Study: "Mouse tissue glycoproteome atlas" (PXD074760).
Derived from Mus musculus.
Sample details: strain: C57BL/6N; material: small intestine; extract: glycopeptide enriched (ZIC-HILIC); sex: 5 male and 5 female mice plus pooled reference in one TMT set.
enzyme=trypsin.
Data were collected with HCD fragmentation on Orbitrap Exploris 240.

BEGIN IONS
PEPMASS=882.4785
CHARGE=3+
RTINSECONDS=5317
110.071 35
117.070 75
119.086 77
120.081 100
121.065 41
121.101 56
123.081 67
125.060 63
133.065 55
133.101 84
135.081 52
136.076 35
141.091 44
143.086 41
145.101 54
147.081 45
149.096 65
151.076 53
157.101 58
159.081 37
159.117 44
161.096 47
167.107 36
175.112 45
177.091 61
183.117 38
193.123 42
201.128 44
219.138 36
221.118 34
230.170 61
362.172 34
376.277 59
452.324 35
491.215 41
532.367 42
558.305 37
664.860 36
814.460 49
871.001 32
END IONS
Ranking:
  [+42.0106]-ATFEEVSVLGFEEFDK[+229.1629]AVK[+229.1629] | 0.90
Mods: acetylation on the N-terminus, a TMT 6/10/11-plex tag on K16 and a TMT 6/10/11-plex tag on K19
Elemental formula: C117[13C]8H191N23[15N]2O37
Precursor mass error: +3.6 ppm
Matched intensity: 21%
Cleavages seen: 6 of 18
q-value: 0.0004
Measured neutral mass: 2644.414 Da
Fragment assignments:
376.28 → y1
452.32 → y4(2+)
814.46 → y10(2+)
871.00 → y11(2+)
362.17 → b3
491.22 → b4
120.08 → F immonium
230.17 → tag ion